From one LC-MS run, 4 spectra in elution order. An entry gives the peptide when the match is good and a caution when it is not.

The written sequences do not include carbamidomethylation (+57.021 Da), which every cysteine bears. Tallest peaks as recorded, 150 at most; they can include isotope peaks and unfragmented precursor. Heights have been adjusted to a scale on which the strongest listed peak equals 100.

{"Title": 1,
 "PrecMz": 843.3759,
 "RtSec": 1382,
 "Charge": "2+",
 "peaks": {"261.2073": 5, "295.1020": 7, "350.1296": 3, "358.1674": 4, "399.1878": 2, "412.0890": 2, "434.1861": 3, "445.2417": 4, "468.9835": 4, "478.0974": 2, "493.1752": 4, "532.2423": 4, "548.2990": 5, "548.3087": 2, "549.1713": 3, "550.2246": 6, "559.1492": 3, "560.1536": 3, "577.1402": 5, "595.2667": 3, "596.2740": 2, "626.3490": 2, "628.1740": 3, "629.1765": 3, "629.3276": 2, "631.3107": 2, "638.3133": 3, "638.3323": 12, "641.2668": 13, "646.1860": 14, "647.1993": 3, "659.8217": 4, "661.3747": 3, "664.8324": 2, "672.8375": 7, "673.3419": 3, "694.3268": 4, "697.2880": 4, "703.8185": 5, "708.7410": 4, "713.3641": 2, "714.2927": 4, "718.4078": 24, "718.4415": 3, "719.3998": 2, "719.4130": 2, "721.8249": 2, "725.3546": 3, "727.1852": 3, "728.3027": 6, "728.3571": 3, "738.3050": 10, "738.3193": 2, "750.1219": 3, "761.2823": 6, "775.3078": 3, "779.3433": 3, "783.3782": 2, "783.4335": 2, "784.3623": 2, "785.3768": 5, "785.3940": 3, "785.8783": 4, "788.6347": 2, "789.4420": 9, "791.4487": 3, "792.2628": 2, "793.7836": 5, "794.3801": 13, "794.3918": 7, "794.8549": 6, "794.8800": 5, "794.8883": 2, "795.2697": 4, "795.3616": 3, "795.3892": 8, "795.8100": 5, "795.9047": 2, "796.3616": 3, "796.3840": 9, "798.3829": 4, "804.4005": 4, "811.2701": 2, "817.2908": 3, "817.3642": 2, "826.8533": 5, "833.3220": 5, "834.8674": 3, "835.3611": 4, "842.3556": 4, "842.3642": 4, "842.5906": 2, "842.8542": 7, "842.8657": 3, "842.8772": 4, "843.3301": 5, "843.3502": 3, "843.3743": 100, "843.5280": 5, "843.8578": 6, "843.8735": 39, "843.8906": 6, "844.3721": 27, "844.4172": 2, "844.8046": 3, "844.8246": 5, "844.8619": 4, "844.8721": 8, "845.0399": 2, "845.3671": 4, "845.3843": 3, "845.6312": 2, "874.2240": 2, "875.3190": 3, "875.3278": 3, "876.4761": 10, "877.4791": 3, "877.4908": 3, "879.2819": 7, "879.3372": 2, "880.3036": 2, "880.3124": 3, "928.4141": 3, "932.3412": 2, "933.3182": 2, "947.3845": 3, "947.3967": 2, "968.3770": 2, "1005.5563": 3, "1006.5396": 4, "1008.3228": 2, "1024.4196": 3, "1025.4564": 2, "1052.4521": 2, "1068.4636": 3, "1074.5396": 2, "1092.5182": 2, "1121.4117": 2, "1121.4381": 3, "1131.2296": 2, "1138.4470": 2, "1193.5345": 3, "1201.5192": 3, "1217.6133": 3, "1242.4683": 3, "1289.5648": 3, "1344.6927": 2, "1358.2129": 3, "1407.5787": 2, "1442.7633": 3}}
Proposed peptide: ENS(ph)PSSQSAGLSSINK [moderate, 70%] or ENSPS(ph)SQSAGLSSINK [very low, 15%]
Protein match: Zinc finger protein 106 (ZNF106, Q9H2Y7)
Location: 1277-1292
Neutral mass: 1684.737 Da
Assignments (top candidate): 548.3087 y5 | 661.3747 y6 | 718.4078 y7 | 789.4420 y8 | 876.4761 y9 | 638.3323 y13++ | 721.8249 y14++ | 1138.4470 b11 | 1074.5396 y11-NH3 | 629.3276 y13-H2O++ | 1344.6927 y14-H3PO4 | 672.8375 y14-H3PO4++ | 792.2628 b7-H2O | 879.2819 b8-H2O | 1008.3228 b10-NH3 | 1121.4117 b11-NH3 | 1407.5787 b14-H2O | 794.3801 precursor-H3PO4++ | 834.8674 precursor-NH3++ | 843.3743 precursor++ | 673.3419 y14-H3PO4++ iso1 | 719.4130 y7 iso1 | 794.8800 precursor-H3PO4++ iso1 | 843.8735 precursor++ iso1 | 844.3721 precursor++ iso2 | 877.4791 y9 iso1

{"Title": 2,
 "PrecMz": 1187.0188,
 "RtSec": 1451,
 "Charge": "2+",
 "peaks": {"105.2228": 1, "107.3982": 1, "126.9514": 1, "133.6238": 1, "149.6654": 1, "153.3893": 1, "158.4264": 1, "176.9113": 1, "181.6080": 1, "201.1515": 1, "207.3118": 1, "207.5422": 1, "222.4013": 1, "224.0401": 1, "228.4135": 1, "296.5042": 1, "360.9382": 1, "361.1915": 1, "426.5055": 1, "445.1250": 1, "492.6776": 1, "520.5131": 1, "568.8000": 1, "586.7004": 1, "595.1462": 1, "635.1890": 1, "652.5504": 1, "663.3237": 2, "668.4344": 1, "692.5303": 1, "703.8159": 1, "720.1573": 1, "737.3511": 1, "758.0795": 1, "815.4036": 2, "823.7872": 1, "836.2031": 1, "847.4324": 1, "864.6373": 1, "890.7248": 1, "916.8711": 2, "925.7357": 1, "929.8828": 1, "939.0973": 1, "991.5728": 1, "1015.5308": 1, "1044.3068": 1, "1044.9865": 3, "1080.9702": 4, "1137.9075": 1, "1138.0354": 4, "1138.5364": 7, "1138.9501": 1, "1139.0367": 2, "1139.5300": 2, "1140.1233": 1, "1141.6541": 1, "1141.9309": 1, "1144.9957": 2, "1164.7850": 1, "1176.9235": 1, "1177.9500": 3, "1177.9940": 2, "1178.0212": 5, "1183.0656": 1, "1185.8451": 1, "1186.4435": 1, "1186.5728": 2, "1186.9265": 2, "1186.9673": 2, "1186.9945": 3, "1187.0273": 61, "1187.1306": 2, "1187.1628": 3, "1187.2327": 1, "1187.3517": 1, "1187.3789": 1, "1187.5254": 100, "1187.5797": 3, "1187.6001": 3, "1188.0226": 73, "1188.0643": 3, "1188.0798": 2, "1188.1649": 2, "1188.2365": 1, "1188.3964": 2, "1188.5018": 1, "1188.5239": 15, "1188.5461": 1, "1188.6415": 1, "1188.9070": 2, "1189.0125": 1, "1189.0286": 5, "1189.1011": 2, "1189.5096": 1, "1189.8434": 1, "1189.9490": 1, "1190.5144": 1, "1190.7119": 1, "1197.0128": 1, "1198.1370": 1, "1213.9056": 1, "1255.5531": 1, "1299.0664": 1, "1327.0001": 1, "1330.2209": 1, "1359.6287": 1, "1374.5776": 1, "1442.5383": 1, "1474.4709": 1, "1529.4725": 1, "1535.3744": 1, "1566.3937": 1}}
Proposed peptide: RQDSDLVQCGVTS(ph)PSSAEATGK [very low, 35%] or RQDSDLVQCGVTSPS(ph)SAEATGK [very low, 20%]
Neutral mass: 2372.023 Da
Assignments (top candidate): 663.3237 y7 | 847.4324 y9 | 1359.6287 b12 | 1138.0354 precursor-H3PO4++ | 1178.0212 precursor-H2O++ | 1187.0273 precursor++ | 1138.5364 precursor-H3PO4++ iso1 | 1139.0367 precursor-H3PO4++ iso2 | 1139.5300 precursor-H3PO4++ iso3

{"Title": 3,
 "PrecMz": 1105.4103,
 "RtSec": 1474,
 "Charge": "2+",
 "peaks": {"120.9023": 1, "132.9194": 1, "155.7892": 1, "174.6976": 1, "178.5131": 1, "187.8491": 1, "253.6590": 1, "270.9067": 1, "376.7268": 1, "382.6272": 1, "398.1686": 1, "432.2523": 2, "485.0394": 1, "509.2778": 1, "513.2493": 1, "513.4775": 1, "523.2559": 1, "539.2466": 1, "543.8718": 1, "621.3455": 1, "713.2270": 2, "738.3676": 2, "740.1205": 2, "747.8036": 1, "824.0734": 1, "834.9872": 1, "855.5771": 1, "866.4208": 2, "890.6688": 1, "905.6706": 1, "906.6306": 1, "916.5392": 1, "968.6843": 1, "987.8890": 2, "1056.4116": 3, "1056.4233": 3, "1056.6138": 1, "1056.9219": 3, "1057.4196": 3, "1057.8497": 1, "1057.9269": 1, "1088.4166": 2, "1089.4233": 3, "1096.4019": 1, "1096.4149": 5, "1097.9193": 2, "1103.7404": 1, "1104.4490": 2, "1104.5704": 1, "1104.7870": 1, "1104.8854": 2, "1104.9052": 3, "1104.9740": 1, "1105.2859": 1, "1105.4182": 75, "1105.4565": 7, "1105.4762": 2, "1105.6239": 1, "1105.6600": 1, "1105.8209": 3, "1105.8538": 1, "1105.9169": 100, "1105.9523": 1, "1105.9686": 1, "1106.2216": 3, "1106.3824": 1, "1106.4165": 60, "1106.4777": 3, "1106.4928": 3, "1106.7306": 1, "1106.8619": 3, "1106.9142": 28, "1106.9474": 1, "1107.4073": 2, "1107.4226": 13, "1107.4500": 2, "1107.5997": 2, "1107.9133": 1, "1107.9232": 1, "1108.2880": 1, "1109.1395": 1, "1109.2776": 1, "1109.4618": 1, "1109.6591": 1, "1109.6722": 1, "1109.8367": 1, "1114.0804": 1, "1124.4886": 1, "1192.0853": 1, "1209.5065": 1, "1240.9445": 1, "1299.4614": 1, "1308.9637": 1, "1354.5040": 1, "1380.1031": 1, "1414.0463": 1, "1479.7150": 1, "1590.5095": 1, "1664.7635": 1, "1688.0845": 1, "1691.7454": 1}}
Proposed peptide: MLGEDS(ph)DEEEEMDTSERK [high, 85%]
Chemical formula: C82H133N22O43PS2
Precursor mass error: -0.7 ppm
Share of listed intensity explained: 25%
Protein match: Kanadaptin (SLC4A1AP, Q9BWU0)
Location: 253-270
Neutral mass: 2208.806 Da
Assignments: 432.2523 y3 | 866.4208 y7 | 1124.4886 y9 | 713.2270 b6 | 1590.5095 b13 | 1107.4500 y9-NH3 | 1056.4233 precursor-H3PO4++ | 1096.4019 precursor-H2O++ | 1105.4182 precursor++ | 1056.9219 precursor-H3PO4++ iso1 | 1057.4196 precursor-H3PO4++ iso2 | 1057.9269 precursor-H3PO4++ iso3

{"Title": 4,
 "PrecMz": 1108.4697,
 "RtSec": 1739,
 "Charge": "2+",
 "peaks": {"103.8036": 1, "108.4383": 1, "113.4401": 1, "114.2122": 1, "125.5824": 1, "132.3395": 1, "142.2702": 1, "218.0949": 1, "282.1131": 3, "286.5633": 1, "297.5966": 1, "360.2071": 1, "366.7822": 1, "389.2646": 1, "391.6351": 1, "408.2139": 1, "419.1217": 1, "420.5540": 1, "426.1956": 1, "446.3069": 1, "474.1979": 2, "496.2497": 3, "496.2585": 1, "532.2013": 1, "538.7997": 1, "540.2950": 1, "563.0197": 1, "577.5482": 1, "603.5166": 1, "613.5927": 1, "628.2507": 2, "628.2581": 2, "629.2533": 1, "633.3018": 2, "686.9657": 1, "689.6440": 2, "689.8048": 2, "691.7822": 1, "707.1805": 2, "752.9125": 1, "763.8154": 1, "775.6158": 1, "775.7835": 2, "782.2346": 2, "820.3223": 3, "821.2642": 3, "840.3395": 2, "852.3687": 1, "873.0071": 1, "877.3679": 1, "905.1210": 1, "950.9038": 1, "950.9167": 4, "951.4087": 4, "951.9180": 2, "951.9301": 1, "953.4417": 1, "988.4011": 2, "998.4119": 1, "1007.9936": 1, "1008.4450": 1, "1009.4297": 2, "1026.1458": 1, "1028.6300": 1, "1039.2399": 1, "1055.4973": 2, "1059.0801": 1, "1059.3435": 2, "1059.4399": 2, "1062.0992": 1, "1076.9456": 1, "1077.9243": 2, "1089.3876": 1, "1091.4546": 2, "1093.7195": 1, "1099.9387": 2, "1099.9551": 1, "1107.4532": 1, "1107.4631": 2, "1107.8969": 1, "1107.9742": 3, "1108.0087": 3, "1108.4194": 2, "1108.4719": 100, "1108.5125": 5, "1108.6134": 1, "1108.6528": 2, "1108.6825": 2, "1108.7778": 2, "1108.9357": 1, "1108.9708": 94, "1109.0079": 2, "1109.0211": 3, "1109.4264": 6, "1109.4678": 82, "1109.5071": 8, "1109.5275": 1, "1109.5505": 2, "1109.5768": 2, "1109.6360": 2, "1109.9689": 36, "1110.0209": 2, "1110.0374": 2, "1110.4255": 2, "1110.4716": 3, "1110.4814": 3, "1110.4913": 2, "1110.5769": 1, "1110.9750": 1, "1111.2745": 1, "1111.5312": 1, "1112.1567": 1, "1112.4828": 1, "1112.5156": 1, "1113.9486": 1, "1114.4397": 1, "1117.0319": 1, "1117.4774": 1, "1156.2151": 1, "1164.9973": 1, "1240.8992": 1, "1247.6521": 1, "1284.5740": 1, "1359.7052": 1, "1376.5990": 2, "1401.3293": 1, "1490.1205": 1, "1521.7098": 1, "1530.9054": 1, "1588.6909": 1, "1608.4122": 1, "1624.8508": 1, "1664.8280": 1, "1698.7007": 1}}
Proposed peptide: AEDPSQPDSAGY(ph)TALHYASR [high, 90%]
Chemical formula: C91H135N26O37P
Precursor mass error: +1.3 ppm
Share of listed intensity explained: 25%
Protein match: Ankyrin repeat domain-containing protein 39 (ANKRD39, Q53RE8)
Location: 54-73
Neutral mass: 2214.925 Da
Assignments: 496.2497 y4 | 633.3018 y5 | 1376.5990 y12 | 1588.6909 y14 | 950.9167 y17++ | 1008.4450 y18++ | 628.2581 b6 | 840.3395 b8 | 998.4119 b10 | 1698.7007 y15-H2O | 1099.9551 precursor-NH3++ | 1108.4719 precursor++

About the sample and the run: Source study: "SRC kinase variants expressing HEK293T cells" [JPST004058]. organism=Homo sapiens. Sample details: strain: HEK293T; material: cell lysate; extract: TiO2 phosphopeptide enrichment. The peptides result from digestion with trypsin.